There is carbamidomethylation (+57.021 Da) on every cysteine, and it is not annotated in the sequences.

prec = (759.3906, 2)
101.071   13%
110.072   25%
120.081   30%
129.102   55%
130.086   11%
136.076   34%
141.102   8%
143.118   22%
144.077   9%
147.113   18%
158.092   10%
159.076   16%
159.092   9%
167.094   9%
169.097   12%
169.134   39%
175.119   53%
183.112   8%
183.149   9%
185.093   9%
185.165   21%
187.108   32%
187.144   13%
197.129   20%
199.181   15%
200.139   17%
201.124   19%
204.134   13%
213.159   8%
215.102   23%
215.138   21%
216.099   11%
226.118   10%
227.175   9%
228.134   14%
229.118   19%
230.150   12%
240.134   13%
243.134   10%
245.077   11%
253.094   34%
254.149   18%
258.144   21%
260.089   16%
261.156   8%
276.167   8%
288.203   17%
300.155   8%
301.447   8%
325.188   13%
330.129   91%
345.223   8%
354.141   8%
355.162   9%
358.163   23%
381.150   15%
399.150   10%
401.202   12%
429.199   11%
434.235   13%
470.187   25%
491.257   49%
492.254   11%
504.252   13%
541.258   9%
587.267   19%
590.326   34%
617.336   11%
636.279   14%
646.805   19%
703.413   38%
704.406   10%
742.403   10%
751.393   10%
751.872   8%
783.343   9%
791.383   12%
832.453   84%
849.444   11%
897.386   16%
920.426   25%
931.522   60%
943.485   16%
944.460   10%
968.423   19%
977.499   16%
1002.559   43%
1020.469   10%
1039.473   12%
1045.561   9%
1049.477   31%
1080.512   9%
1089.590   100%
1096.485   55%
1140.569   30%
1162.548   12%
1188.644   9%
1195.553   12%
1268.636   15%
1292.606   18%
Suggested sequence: VDDVSAVEIVGGTTR
Certainty: near certain, 99%
PTMs: none | Chemical formula: C63H108N18O25 | Explained intensity: 37% | Bonds covered: 12 of 14 | Precursor neutral mass: 1516.767 Da | Residues the ladder does not order: V1-D2, G12-T13
Annotation:
- 158.092: y1-NH3
- 175.119: y1
- 187.108: a2
- 215.102: b2
- 216.099: internal-GGT
- 240.134: internal-VSA-H2O
- 258.144: internal-VSA
- 276.167: y2
- 300.155: internal-AVE
- 330.129: b3
- 401.202: a4
- 429.199: b4
- 434.235: y4
- 491.257: y5
- 587.267: b6
- 590.326: y6
- 703.413: y7
- 832.453: y8
- 931.522: y9
- 1002.559: y10
- 1089.590: y11

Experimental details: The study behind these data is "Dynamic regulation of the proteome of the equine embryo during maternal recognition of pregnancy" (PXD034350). The sample was taken from Equus caballus. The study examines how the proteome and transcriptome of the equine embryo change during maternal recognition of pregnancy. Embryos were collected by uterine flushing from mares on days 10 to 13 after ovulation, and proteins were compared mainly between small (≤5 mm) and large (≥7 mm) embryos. Sample details: material: embryo (conceptus). Proteolysis was carried out with trypsin. The peptide ions were fragmented by HCD; the mass spectrometer was Q Exactive HF.